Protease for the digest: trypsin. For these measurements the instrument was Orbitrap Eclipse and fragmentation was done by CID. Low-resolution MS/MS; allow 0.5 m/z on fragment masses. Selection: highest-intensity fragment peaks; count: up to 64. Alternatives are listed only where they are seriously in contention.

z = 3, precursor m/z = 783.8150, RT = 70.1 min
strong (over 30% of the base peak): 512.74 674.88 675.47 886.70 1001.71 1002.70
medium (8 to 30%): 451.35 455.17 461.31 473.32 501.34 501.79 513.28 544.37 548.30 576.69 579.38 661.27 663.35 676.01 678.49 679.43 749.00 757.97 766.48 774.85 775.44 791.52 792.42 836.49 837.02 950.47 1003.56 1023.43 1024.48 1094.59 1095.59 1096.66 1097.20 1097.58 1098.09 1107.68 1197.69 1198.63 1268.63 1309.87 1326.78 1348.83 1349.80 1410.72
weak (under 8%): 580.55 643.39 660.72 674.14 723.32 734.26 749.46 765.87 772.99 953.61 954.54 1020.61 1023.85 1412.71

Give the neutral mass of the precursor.
First m/z − 1.00728, then × 3: 2348.423 Da.

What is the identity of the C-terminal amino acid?
That is lysine (K).

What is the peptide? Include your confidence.
(tmtpro)-GK(tmtpro)DDQPVPLIVQK(tmtpro) (prob. 99%)

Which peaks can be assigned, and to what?
451.35,y1
501.34,y6^2
512.74,b4^2
579.38,y2
580.55,y2 isotope
674.88,b7^2
678.49,y3
679.43,y3 isotope
723.32,b8^2
766.48,a2
791.52,y4
836.49,b10^2
1001.71,y6
1002.70,y6 isotope
1024.48,b4
1197.69,y8
1198.63,y8 isotope
1348.83,b7

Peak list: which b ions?
b4, b7, b8 and b10.